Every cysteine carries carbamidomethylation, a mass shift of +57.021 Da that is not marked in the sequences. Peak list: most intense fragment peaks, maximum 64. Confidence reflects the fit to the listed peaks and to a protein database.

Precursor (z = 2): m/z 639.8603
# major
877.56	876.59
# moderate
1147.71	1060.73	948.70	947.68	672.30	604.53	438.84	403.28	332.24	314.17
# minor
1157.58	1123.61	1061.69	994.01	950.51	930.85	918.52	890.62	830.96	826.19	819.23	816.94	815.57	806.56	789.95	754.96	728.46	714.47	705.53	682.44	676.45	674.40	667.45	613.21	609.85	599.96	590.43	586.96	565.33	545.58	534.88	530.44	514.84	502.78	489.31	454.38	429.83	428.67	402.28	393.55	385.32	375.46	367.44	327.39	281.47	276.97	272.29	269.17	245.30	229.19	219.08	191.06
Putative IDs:
- MSLAPLTFGTLK (confidence 99%)
PTMs: none
Formula: C59H99N13O16S
Monoisotopic mass: 1277.7053 Da
Precursor mass error: +0.5 ppm
Neutral mass: 1277.706 Da
Peak assignments: 191.06 (a2), 314.17 (b3-H2O), 332.24 (b3), 385.32 (b4-H2O), 403.28 (b4), 438.84 (y8²⁺), 565.33 (y5), 714.47 (b7), 876.59 (y8), 877.56 (y8 M+1), 918.52 (b9), 947.68 (y9), 948.70 (y9 M+1), 1060.73 (y10), 1061.69 (y10 M+1), 1147.71 (y11)

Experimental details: Protein digestion was performed with trypsin. The instrument in this experiment was LTQ Orbitrap Velos. MS2 resolution: low (0.5 m/z tolerance).